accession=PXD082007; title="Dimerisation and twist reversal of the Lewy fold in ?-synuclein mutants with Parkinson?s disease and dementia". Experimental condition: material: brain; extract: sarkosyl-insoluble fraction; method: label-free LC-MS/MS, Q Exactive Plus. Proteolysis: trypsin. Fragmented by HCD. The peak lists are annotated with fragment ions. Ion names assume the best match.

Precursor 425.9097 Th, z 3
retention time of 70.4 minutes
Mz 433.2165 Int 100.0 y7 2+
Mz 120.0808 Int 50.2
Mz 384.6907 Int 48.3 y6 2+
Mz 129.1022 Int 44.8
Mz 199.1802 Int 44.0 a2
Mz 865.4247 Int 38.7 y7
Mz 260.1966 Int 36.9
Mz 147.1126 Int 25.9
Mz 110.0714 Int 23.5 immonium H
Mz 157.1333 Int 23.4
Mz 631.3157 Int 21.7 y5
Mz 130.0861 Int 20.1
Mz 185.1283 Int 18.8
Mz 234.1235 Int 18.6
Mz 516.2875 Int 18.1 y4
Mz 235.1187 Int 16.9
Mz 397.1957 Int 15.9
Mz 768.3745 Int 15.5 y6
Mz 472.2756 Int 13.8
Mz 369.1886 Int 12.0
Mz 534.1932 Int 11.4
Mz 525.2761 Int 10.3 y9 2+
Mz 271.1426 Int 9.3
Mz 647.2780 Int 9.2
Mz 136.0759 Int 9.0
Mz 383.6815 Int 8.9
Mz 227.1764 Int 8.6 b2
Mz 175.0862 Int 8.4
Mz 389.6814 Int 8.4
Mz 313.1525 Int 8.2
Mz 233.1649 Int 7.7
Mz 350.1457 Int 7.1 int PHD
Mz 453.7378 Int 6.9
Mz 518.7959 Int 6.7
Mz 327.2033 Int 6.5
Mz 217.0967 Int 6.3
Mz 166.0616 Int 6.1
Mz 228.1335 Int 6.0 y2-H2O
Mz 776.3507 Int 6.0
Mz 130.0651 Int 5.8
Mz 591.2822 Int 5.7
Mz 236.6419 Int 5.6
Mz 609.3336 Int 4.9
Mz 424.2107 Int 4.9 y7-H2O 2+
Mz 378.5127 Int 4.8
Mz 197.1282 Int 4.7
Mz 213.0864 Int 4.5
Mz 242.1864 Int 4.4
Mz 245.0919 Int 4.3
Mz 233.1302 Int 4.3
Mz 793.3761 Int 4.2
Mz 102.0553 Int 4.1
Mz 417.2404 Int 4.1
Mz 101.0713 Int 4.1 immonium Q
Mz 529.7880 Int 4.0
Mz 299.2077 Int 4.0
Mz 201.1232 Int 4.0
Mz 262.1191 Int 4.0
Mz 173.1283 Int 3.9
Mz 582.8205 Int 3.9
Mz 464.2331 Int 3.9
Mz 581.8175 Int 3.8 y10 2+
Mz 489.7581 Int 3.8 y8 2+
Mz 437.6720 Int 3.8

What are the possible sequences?
1. IIALPHDNRQV: 0.99